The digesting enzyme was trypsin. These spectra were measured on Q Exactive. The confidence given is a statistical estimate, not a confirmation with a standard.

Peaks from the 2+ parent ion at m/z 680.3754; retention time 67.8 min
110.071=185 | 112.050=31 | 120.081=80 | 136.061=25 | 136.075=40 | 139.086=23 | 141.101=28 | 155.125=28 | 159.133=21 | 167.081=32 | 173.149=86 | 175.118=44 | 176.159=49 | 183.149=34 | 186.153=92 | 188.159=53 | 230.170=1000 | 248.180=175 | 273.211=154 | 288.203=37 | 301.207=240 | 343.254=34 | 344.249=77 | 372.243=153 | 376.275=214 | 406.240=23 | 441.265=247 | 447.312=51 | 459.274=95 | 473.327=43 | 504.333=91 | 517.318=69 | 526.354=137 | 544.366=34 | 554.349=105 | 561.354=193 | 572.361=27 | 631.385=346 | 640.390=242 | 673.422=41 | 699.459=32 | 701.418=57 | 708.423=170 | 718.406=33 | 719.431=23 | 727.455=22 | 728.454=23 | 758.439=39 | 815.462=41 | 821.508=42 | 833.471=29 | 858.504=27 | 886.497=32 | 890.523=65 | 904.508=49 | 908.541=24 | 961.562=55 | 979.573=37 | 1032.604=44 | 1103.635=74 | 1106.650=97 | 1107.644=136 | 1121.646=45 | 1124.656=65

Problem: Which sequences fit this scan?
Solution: [TMT6plex]-AAS[Phospho]IFGGAK[TMT6plex] [0.99]

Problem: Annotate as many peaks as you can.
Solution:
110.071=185 [?] | 112.050=31 [?] | 120.081=80 [F immonium] | 136.061=25 [?] | 136.075=40 [?] | 139.086=23 [?] | 141.101=28 [?] | 155.125=28 [?] | 159.133=21 [?] | 167.081=32 [?] | 173.149=86 [?] | 175.118=44 [?] | 176.159=49 [?] | 183.149=34 [?] | 186.153=92 [?] | 188.159=53 [?] | 230.170=1000 [whole tag] | 248.180=175 [?] | 273.211=154 [a1] | 288.203=37 [?] | 301.207=240 [b1] | 343.254=34 [?] | 344.249=77 [a2] | 372.243=153 [b2] | 376.275=214 [y1] | 406.240=23 [?] | 441.265=247 [b3-H3PO4] | 447.312=51 [y2] | 459.274=95 [?] | 473.327=43 [?] | 504.333=91 [y3] | 517.318=69 [?] | 526.354=137 [?] | 544.366=34 [?] | 554.349=105 [b4-H3PO4] | 561.354=193 [y4] | 572.361=27 [?] | 631.385=346 [p-H3PO4++] | 640.390=242 [?] | 673.422=41 [?] | 699.459=32 [?] | 701.418=57 [b5-H3PO4] | 708.423=170 [y5] | 718.406=33 [?] | 719.431=23 [?] | 727.455=22 [?] | 728.454=23 [?] | 758.439=39 [b6-H3PO4] | 815.462=41 [b7-H3PO4] | 821.508=42 [y6] | 833.471=29 [?] | 858.504=27 [?] | 886.497=32 [b8-H3PO4] | 890.523=65 [y7-H3PO4] | 904.508=49 [?] | 908.541=24 [?] | 961.562=55 [y8-H3PO4] | 979.573=37 [?] | 1032.604=44 [?] | 1103.635=74 [?] | 1106.650=97 [?] | 1107.644=136 [?] | 1121.646=45 [?] | 1124.656=65 [?]

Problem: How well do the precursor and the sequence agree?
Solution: The error is -0.2 ppm relative to the theoretical m/z of 680.3755.

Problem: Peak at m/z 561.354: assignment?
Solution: Ion y4 is the peak at m/z 561.354: the last 4 residues (GGAK), charge 1+.

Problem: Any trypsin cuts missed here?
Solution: Missed cleavages: none.

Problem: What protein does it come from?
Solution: Eukaryotic translation initiation factor 4B (EIF4B, P23588), residues 357 to 365.